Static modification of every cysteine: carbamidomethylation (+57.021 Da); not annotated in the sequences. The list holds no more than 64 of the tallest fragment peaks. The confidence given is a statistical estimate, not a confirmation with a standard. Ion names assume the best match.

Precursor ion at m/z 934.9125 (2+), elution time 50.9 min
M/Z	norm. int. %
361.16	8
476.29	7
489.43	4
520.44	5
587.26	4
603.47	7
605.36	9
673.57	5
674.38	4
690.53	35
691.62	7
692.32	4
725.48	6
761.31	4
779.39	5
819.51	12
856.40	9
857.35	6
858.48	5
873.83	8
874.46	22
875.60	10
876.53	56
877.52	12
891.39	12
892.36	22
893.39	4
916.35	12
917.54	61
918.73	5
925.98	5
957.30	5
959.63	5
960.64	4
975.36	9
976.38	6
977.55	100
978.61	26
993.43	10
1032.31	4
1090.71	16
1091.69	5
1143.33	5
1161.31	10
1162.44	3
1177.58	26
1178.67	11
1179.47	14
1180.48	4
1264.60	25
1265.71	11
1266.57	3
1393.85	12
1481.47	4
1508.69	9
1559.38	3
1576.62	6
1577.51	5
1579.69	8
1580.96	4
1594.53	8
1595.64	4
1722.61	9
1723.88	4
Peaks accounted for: y4 (489.43) | y5 (603.47) | y6 (690.53) | y7 (819.51) | y8 (876.53) | y9 (977.55) | y10 (1090.71) | y11 (1177.58) | y12 (1264.60) | y13 (1393.85) | y14 (1508.69) | y15 (1579.69) | b3 (361.16) | b4 (476.29) | b5 (605.36) | b6 (692.32) | b7 (779.39) | b8 (892.36) | b9 (993.43) | b11 (1179.47) | b14 (1481.47) | b15 (1594.53) | b16 (1722.61) | y9-18 (959.63) | b5-18 (587.26) | b7-18 (761.31) | b8-18 (874.46) | b9-18 (975.36) | b10-18 (1032.31) | b11-18 (1161.31) | b15-18 (1576.62) | parent-18^2 (925.98) | y6 M+1 (691.62) | b8-18 M+1 (875.60) | y8 M+1 (877.52) | b8 M+1 (893.39) | b9-18 M+1 (976.38) | y9 M+1 (978.61) | y10 M+1 (1091.69) | b11-18 M+1 (1162.44) | y11 M+1 (1178.67) | b11 M+1 (1180.48) | y12 M+1 (1265.71) | b15-18 M+1 (1577.51) | b15 M+1 (1595.64)
Best hit: CEADESSITGESNTIQK [almost certain, 99%]
Molecular formula: C73H121N21O34S
Share of listed intensity explained: 78%
Cleavages seen: 15 of 16
Species: Saccharomyces cerevisiae
Residues the ladder does not order: C1-E2

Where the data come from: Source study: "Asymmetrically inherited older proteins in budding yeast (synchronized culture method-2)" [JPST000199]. The sample was taken from Saccharomyces cerevisiae. The sample: run type: fraction series; material: mother cells; time: one synchronized cell cycle from virgin G1 cells; fraction: 2. The protease used was trypsin. Instrument of acquisition: LTQ Orbitrap. Fragment m/z values are accurate only to about 0.5.